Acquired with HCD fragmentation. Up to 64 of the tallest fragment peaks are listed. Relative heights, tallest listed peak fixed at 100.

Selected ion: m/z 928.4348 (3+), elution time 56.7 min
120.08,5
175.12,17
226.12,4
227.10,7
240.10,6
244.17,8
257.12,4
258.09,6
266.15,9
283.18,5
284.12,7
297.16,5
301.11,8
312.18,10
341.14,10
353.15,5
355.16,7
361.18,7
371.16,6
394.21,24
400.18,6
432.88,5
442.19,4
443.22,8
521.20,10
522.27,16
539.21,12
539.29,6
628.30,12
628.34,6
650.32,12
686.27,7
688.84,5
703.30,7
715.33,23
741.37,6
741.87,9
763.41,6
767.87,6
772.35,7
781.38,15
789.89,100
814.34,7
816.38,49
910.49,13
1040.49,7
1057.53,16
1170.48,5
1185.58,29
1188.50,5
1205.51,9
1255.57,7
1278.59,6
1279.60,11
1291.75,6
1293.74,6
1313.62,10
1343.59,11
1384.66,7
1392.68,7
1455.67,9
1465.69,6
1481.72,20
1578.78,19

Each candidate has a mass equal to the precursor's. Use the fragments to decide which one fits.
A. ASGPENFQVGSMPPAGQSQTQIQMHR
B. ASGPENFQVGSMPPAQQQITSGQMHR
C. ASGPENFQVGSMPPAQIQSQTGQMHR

Chosen: B (ASGPENFQVGSMPPAQQQITSGQMHR). Looking at matched b and y ions, we get 12 for A, 17 for B and 14 for C.

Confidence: very strong
Assignments: 175.12 (y1), 312.18 (y2), 443.22 (y3), 628.30 (y5), 715.33 (y6), 816.38 (y7), 1057.53 (y9), 1185.58 (y10), 1313.62 (y11), 1384.66 (y12), 1481.72 (y13), 741.37 (y13++), 1578.78 (y14), 789.89 (y14++), 442.19 (b5), 703.30 (b7), 1205.51 (b12), 400.18 (y7-NH3++), 1040.49 (y9-NH3), 781.38 (y14-NH3++), 539.21 (b6-NH3), 686.27 (b7-NH3), 814.34 (b8-NH3), 1188.50 (b12-NH3), 227.10 (int. PE), 257.12 (int. QQ), 266.15 (int. PPA), 284.12 (int. GPE), 297.16 (int. PAQ), 341.14 (int. PEN), 371.16 (int. SGPE), 394.21 (int. PPAQ), 522.27 (int. PPAQQ), 650.32 (int. PPAQQQ), 120.08 (imm(F)), 741.87 (y13++ isotope)